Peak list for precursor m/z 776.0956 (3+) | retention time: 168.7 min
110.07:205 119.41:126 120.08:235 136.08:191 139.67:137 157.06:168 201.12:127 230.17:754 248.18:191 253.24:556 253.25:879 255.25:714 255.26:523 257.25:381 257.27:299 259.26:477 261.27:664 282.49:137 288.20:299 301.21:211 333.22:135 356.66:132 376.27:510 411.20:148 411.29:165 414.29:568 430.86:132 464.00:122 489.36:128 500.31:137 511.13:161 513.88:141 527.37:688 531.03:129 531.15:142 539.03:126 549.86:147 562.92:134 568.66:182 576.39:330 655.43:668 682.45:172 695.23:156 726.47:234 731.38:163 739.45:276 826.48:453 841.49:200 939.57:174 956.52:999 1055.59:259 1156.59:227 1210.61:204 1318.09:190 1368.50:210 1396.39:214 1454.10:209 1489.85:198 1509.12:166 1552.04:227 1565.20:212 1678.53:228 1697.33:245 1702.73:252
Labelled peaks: 376.27 is y1, 489.36 is y2, 576.39 is y3, 739.45 is y4, 826.48 is y5, 939.57 is y6, 301.21 is b1, 414.29 is b2, 527.37 is b3, 655.43 is b4, 726.47 is b5, 841.49 is b6, 956.52 is b7, 1055.59 is b8, 136.08 is Imm-Y, 230.17 is intact tag
Shortlist:
- [TMT6plex]-AILQADDVNSMLSYSLK[TMT6plex] (99%)
Mods: a TMT 6/10/11-plex tag on the N-terminus and a TMT 6/10/11-plex tag on K17
Calculated monoisotopic mass: 2325.2656 Da
Cleavages seen: 14 of 16
From protein: 26S proteasome regulatory subunit N2 (MGAL_10B036886, A0A8B6FQD5)
Order not shown by the fragments: N9-M11

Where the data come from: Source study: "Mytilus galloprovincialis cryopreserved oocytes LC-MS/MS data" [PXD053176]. Sample origin: Mytilus galloprovincialis. The sample: material: oocytes; multiplexed conditions: seawater control, DMSO 1.5 M, ethylene glycol 1.5 M, each cryoprotectant with flash freezing or monitored slow freezing; fraction: 7. Proteolytic enzyme: trypsin. Instrument for these spectra: LTQ Orbitrap Elite.